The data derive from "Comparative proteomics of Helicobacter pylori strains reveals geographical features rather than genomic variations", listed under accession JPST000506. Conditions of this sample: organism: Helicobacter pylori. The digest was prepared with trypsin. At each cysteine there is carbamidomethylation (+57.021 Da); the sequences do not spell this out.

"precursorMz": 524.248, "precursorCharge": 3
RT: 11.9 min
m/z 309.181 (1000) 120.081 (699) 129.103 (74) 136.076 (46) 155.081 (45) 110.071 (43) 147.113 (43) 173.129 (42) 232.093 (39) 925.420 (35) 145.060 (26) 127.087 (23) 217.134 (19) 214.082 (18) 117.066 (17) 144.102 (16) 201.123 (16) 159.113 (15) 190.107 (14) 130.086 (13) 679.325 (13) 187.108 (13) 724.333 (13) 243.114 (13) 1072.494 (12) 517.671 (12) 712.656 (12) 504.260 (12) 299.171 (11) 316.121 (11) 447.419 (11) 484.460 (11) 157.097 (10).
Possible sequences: {"SGSLGPFSNGYYGHK": "99%"}
Modifications: none | Formula: C71H99N19O22 | Observed mass: 1569.722 Da
Peak annotations:
| m/z | ion |
|---|---|
| 147.113 | y1 |
| 504.260 | y4 |
| 724.333 | y6 |
| 925.420 | y8 |
| 1072.494 | y9 |
| 145.060 | b2 |
| 232.093 | b3 |
| 129.103 | y1-H2O |
| 130.086 | y1-NH3 |
| 214.082 | b3-H2O |
| 117.066 | a2 |
| 127.087 | internal GP-CO |
| 155.081 | internal GP |
| 173.129 | internal SL-CO |
| 201.123 | internal SL |
| 110.071 | imm. H |
| 120.081 | imm. F |
| 136.076 | imm. Y |